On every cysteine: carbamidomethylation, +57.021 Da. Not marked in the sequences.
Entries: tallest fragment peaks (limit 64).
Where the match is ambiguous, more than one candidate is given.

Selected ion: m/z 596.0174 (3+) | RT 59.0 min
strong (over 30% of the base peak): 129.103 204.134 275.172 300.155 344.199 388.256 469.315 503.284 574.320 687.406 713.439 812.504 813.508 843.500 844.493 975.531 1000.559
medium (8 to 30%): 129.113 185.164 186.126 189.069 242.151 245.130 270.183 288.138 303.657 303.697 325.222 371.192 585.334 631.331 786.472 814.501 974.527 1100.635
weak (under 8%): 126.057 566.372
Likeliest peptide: KVQLPFVMGVIADLAGK 99%
Monoisotopic mass: 1785.0223 Da
Error: +4.5 ppm
Cleavages seen: 12 of 16
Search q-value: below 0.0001
Stretches of unproven order: K1-L4, G16-K17
Fragment assignments: 574.32 -> y6, 687.41 -> y7, 713.44 -> b6, 812.50 -> b7, 843.50 -> y9, 129.10 -> y1-H2O, 204.13 -> y2, 503.28 -> y5, 1000.56 -> b9, 275.17 -> y3, 388.26 -> y4, 344.20 -> internal-PFV, 300.16 -> internal-IAD, 469.32 -> b4, 189.07 -> internal-MG, 974.53 -> y10, 371.19 -> internal-ADLA, 786.47 -> y8, 245.13 -> internal-PF, 288.14 -> internal-VMG, 270.18 -> internal-GVI, 242.15 -> internal-QL, 631.33 -> internal-PFVMGV, 566.37 -> b5

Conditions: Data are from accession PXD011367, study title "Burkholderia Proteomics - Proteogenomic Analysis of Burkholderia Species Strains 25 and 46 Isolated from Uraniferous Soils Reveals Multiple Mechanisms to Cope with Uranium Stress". This one is from Burkholderia sp. H5.7(2011). Conditions of this sample: strain: SRS-46; genome: SAMN08567954; material: cells; treatment: uranyl nitrate; dose: 1000 µM uranium; time: 1 day; medium: 4 M medium with 0.04% yeast extract. Protease: trypsin. The instrument used was Q Exactive.